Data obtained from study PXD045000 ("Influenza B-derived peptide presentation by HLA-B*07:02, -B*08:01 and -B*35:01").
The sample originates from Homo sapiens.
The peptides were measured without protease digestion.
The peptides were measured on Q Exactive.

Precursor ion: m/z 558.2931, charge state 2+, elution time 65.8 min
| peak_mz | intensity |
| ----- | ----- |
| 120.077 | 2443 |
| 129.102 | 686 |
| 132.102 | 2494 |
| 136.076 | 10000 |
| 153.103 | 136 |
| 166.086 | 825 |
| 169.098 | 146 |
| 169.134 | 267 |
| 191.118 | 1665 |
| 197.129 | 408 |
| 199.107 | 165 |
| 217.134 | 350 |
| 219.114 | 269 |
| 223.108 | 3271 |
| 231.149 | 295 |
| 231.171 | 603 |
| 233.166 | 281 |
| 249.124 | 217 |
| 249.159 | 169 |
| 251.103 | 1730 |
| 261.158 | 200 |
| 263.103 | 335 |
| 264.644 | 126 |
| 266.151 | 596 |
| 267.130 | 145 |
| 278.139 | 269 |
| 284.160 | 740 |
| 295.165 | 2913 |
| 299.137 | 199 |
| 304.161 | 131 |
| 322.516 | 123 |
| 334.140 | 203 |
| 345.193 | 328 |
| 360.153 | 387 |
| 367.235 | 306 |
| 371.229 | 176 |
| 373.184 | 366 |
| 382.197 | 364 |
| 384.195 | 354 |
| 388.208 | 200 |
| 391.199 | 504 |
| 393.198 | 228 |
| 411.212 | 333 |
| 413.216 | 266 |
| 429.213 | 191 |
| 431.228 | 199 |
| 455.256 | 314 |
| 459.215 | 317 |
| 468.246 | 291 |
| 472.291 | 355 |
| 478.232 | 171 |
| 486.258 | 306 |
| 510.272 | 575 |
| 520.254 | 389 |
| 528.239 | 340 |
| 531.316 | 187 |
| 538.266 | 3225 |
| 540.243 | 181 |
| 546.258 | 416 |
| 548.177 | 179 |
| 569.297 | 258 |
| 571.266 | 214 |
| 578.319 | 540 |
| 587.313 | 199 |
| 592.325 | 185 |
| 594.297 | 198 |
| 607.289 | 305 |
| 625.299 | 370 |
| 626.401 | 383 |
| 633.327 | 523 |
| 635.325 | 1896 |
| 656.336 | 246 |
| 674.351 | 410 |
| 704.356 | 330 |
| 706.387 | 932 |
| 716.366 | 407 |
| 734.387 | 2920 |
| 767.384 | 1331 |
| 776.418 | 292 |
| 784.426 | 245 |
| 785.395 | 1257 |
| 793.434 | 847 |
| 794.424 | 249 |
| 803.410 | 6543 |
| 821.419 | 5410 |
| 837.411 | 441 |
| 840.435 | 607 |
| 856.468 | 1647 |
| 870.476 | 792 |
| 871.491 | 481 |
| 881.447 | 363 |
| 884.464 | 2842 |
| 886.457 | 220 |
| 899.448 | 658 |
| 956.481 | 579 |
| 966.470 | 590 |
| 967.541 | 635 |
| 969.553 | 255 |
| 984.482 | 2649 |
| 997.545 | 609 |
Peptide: KFDFPVSYL
How sure: very strong, 99%
Modifications: none | Error: +1.6 ppm | Cleavages seen: 6 of 8 | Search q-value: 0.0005 | Protein match: Sphingomyelin phosphodiesterase 4 (SMPD4, Q9NXE4) | Residues: 145-153 | Stretches of unproven order: K1-D3
Fragment annotation: 132.102 = y1 | 136.076 = imm Y | 169.134 = int. PV-CO | 197.129 = int. PV | 223.108 = int. SY-CO | 251.103 = int. SY | 263.103 = int. FD | 266.151 = int. PVS-H2O | 284.160 = int. PVS | 295.165 = y2 | 360.153 = int. DFP | 373.184 = b3-H2O | 382.197 = y3 | 391.199 = b3 | 411.212 = b7(2+) | 431.228 = int. FPVS | 510.272 = a4 | 520.254 = b4-H2O | 538.266 = b4 | 578.319 = y5 | 635.325 = b5 | 734.387 = b6 | 803.410 = b7-H2O | 821.419 = b7 | 966.470 = b8-H2O | 984.482 = b8